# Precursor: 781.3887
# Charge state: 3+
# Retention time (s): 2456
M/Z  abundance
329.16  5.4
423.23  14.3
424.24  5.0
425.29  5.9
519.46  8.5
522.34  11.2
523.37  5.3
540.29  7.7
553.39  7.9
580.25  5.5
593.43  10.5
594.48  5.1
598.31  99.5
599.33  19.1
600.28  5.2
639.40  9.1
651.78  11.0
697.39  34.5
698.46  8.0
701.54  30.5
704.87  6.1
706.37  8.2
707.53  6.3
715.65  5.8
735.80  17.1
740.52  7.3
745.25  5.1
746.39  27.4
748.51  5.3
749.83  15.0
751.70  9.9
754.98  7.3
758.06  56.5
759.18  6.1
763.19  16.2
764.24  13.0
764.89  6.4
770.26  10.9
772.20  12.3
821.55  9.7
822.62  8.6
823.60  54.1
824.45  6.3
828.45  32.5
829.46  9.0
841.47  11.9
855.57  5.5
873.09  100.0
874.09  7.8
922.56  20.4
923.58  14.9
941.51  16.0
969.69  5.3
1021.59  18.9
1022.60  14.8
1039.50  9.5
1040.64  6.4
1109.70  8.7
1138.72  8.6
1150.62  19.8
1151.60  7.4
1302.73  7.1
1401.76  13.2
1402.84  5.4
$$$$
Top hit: TDPASGAGLAGAFDAVLMVPGDGPR - 90%
Organism: Mycobacterium tuberculosis; Observed mass: 2341.144 Da; Residues the ladder does not order: T1-L9, G11-A15, P20-D22, G23-R25
Labelled peaks:
- y(3), 329.16
- y(6)-H2O, 580.25
- y(6), 598.31
- y(6)+i, 599.33
- b(8)-H2O, 639.40
- b(15)²⁺, 651.78
- y(7), 697.39
- y(7)+i, 698.46
- b(16)²⁺, 701.54
- y(15)²⁺, 751.70
- b(17)²⁺, 758.06
- b(9), 770.26
- b(18)²⁺, 823.60
- y(8), 828.45
- y(8)+i, 829.46
- b(10), 841.47
- b(19)²⁺, 873.09
- y(9), 941.51
- b(15), 1302.73
- b(16), 1401.76
- b(16)+i, 1402.84

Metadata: Sampled organism(s): Mycobacterium tuberculosis variant bovis BCG. The sample: strain: BCG; material: membrane vesicles; extract: SDS-PAGE in-gel tryptic digest. enzyme=trypsin. Analysis was carried out on LTQ Orbitrap Velos Pro. Fragments were measured at unit resolution, so match them within 0.5 m/z.